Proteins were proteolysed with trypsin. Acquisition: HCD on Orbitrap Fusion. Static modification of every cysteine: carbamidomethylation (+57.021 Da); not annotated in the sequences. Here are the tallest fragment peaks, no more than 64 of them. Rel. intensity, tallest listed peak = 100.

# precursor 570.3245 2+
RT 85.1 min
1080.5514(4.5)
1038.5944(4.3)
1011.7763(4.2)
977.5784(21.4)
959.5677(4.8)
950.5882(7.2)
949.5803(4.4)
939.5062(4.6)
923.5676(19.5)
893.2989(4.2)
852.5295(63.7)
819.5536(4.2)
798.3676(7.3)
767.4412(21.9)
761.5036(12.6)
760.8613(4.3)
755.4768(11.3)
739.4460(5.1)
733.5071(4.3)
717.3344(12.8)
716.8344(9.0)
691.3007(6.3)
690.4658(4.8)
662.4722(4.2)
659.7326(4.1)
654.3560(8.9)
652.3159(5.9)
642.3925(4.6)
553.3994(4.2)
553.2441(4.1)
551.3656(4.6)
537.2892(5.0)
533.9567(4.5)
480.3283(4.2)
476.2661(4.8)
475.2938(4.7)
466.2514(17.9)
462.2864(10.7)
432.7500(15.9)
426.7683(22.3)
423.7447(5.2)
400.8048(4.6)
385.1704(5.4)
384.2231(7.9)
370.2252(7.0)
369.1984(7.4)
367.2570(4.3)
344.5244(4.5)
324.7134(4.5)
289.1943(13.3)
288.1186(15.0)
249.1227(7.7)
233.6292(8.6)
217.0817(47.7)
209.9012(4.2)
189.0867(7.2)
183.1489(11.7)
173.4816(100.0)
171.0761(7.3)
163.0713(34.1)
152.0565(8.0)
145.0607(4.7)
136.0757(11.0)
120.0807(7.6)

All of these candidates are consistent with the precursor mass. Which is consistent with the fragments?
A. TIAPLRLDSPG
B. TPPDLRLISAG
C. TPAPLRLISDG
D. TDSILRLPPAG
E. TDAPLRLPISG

The answer is E. The b and y ions that match come to 1 for A, 1 for B, 3 for C, 4 for D and 16 for E.

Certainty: firm
Explained peaks: y(2)-H2O (145.0607), y(2) (163.0713), a(2) (189.0867), b(2) (217.0817), b(3) (288.1186), b(7)++ (384.2231), b(4) (385.1704), b(8)-H2O++ (423.7447), y(8)++ (426.7683), b(8)++ (432.7500), y(9)++ (462.2864), PLRL internal (480.3283), y(6) (642.3925), b(6) (654.3560), PLRLPI internal (690.4658), a(7) (739.4460), y(7) (755.4768), b(7) (767.4412), y(8) (852.5295), y(9) (923.5676), a(9) (949.5803), b(9)-H2O (959.5677), b(9) (977.5784), y(10) (1038.5944)